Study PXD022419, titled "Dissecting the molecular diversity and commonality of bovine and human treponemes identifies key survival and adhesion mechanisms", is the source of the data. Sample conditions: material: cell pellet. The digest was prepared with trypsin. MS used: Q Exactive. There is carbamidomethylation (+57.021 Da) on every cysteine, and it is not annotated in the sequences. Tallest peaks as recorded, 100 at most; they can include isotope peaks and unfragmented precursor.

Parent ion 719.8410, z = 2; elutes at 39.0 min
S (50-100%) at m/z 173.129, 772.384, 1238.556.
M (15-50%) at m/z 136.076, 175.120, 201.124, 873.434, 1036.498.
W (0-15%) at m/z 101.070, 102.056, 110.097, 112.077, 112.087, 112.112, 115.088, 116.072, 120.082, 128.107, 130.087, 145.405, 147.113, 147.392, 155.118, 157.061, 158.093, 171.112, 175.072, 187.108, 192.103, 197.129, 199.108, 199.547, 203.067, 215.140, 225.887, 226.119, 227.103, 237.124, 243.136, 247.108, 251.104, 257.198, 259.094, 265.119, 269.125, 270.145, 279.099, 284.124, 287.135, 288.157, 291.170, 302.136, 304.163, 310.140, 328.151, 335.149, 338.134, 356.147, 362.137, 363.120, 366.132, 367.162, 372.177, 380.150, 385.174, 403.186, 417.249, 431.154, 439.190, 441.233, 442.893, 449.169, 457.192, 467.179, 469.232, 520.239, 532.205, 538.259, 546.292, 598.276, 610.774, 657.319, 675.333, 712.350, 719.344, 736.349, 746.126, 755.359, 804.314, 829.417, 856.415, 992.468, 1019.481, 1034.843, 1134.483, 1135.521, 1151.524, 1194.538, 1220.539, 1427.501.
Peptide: TVSDYTPEEIER
Match confidence: 99%
Chemical formula: C61H95N15O25 | Calculated mass: 1437.6624 Da | Error: +3.5 ppm | Matched intensity: 87% | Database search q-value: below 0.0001 | Observed mass: 1437.667 Da | Order not shown by the fragments: T1-V2
What each peak is:
- immonium E, 102.06
- immonium R-NH3, 112.09
- immonium Y, 136.08
- y1-NH3, 158.09
- internal-TP-CO, 171.11
- a2, 173.13
- internal-SD-CO, 175.07
- y1, 175.12
- internal-VS, 187.11
- internal-TP, 199.11
- b2, 201.12
- internal-SD, 203.07
- internal-EI-CO, 215.14
- internal-PE, 227.10
- internal-YT-CO, 237.12
- internal-EI, 243.14
- internal-YT-H2O, 247.11
- internal-DY-CO, 251.10
- internal-EE, 259.09
- internal-YT, 265.12
- b3-H2O, 270.15
- internal-DY, 279.10
- internal-VSD-H2O, 284.12
- y2-NH3, 287.14
- b3, 288.16
- internal-VSD, 302.14
- y2, 304.16
- internal-TPE-H2O, 310.14
- internal-TPE, 328.15
- internal-PEE-H2O, 338.13
- internal-PEE, 356.15
- internal-SDY, 366.13
- internal-EEI, 372.18
- b4-H2O, 385.17
- b4, 403.19
- y3, 417.25
- internal-TPEE, 457.19
- internal-SDYT, 467.18
- internal-PEEI, 469.23
- y4, 546.29
- internal-PEEIE, 598.28
- y10-H2O^2+, 610.77
- y5-H2O, 657.32
- y5, 675.33
- y6-NH3, 755.36
- y6, 772.38
- y7-NH3, 856.42
- y7, 873.43
- y8-NH3, 1019.48
- y8, 1036.50
- b10, 1135.52
- y9, 1151.52
- y10-H2O, 1220.54
- y10, 1238.56